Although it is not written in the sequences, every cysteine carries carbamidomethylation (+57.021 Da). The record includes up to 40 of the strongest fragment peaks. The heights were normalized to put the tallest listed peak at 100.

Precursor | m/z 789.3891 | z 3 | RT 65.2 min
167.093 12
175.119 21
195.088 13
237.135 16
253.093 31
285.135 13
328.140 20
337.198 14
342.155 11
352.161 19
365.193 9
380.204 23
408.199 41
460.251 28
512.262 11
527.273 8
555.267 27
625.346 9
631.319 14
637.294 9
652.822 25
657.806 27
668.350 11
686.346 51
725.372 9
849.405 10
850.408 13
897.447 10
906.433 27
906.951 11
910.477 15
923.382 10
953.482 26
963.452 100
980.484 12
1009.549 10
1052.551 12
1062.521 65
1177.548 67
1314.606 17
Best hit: (carb)-GLGHFLGIDVHDVGGYPEGVER
Match confidence: confident
Competing matches: nothing close
Mods: carbamylation on the N-terminus
Calculated mass: 2365.1451 Da
Precursor error: +0.2 ppm
Intensity explained: 82%
Protein match: Xaa-Pro dipeptidase (PEPD, P12955)
Position in protein: 367-388
Precursor neutral mass: 2365.145 Da
What each peak is: 167.093 internal GH-CO | 175.119 y1 | 195.088 internal GH | 237.135 internal VH | 253.093 internal HD | 285.135 internal HF | 342.155 internal GHF | 352.161 internal DVH | 380.204 a4 | 408.199 b4 | 460.251 y4 | 527.273 a5 | 555.267 b5 | 652.822 b12²⁺ | 657.806 y12²⁺ | 668.350 b6 | 686.346 y6 | 725.372 b7 | 849.405 y7 | 897.447 y17-H2O²⁺ | 906.433 y8 | 953.482 b9 | 963.452 y9 | 1052.551 b10 | 1062.521 y10 | 1177.548 y11 | 1314.606 y12

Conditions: The origin of the sample is Homo sapiens. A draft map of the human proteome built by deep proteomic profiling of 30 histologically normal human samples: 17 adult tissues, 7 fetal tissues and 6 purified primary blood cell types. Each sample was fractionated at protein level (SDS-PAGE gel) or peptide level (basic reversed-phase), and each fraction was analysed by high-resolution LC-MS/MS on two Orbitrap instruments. Sample details: clinical group: histologically normal; time: adult; material: CD4+ T cells; extract: basic reversed-phase peptide fractionation; method: basic reversed-phase fractionation, LTQ Orbitrap Elite; fraction: 16. Method used for fragmentation: HCD.